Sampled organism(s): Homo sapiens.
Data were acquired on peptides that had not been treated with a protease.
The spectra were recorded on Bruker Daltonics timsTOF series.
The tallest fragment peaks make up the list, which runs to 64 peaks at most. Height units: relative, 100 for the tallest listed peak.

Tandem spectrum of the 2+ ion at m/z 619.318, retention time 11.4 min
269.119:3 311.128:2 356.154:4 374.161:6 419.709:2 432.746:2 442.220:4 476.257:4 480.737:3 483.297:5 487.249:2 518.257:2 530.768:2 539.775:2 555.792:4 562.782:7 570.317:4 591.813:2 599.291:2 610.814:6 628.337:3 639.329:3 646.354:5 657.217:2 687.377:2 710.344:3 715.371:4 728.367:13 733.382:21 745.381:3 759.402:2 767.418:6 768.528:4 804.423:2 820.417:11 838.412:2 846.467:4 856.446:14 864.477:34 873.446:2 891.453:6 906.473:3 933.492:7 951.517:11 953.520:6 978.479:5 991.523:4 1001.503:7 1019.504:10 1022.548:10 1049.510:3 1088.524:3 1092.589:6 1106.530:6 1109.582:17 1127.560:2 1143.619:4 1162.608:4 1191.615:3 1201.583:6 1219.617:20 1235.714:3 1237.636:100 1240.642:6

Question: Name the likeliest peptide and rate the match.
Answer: GASASPKEKYSL
Probability: 0.99

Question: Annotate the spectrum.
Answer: 639.329 y5; 767.418 y6; 864.477 y7; 432.746 y7^2; 951.517 y8; 476.257 y8^2; 1022.548 y9; 1109.582 y10; 374.161 b5; 599.291 b7; 728.367 b8; 856.446 b9; 1019.504 b10; 1106.530 b11; 846.467 y7-H2O; 933.492 y8-H2O; 1092.589 y10-NH3; 1162.608 y11-H2O; 269.119 b4-H2O; 356.154 b5-H2O; 710.344 b8-H2O; 838.412 b9-H2O; 419.709 b9-H2O^2; 1001.503 b10-H2O; 1088.524 b11-H2O; 991.523 a10; 610.814 p-NH3^2; 1237.636 p; 442.220 internal SPKE; 646.354 internal PKEKY; 733.382 internal PKEKYS

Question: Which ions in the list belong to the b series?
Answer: b5, b7, b8, b9, b10 and b11.

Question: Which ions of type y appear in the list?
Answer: y5, y6, y7, y8, y9 and y10.

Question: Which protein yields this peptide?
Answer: Desmoplakin (DSP, P15924), residues 2020 to 2031.

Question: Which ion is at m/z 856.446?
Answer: The peak at m/z 856.446 is assigned to b9, which represents the first 9 residues (GASASPKEK), charge 1+.